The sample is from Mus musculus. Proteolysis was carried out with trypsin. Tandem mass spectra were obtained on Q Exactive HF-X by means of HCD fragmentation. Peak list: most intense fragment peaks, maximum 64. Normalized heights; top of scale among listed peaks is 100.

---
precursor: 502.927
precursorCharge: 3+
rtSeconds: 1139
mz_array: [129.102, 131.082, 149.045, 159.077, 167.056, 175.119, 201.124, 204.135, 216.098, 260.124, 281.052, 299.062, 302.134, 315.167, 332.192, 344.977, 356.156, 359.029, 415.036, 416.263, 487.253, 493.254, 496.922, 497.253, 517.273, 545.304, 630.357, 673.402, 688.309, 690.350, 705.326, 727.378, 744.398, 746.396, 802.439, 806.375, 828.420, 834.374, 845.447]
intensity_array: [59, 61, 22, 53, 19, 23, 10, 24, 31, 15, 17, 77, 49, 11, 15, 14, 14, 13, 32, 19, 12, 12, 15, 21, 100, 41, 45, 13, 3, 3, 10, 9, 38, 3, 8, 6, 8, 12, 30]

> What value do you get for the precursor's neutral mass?
(m/z − 1.00728) × 3 = 1505.759 Da.

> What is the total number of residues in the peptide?
11 amino acid residues.

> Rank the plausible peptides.
1) QREYQEKEIQR (99%)

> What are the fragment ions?
y1 at 175.119, y3 at 416.263, prec-18^3 at 496.922, prec-17^3 at 497.253, y4 at 545.304, y5 at 673.402, b5-17 at 688.309, b5 at 705.326, y6 at 802.439, a6 at 806.375, b6 at 834.374
Likely interfering peptide: SATNLGQQGK (2+), giving b2 at 159.077, y2 at 204.135, b3 at 260.124, y3 at 332.192, b5 at 487.253, y5 at 517.273, y6 at 630.357, y7 at 744.398, y8 at 845.447